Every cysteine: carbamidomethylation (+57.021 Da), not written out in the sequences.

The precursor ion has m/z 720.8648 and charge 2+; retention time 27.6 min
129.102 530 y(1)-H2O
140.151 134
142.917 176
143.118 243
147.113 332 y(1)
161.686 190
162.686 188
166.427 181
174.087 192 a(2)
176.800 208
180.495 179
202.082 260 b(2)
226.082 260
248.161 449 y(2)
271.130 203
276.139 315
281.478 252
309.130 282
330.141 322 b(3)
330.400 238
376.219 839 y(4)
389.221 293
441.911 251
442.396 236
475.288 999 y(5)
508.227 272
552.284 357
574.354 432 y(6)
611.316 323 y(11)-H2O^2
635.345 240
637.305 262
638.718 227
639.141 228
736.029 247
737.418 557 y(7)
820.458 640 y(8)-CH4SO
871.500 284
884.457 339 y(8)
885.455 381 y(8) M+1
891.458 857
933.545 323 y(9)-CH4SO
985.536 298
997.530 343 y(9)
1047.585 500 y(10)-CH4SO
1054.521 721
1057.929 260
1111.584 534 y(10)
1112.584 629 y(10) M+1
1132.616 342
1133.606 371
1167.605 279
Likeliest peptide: NSQNLM(+15.99)YVVGATK
Estimated confidence: 99%
Other possibilities: none found
Modifications: oxidation on M6
Formula: C61H101N17O21S
Calculated monoisotopic mass: 1439.7079 Da
Precursor error: +5.0 ppm
Explained intensity: 50%
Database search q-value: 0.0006
Protein: Orotidine 5'-phosphate decarboxylase (pyrF, A5FHG4)
Protein positions: 179-191
Protein's organism: Flavobacterium johnsoniae
Observed mass: 1439.715 Da
Order taken from the database: N1-S2, G10-A11

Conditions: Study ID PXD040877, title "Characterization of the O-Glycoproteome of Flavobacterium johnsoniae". Material from Flavobacterium johnsoniae UW101 was analysed. Sample details: strain: UW101; extract: SDS-PAGE gel bands, trypsin digest. Enzyme used for proteolysis: trypsin. The peptides were measured on Orbitrap Fusion Lumos.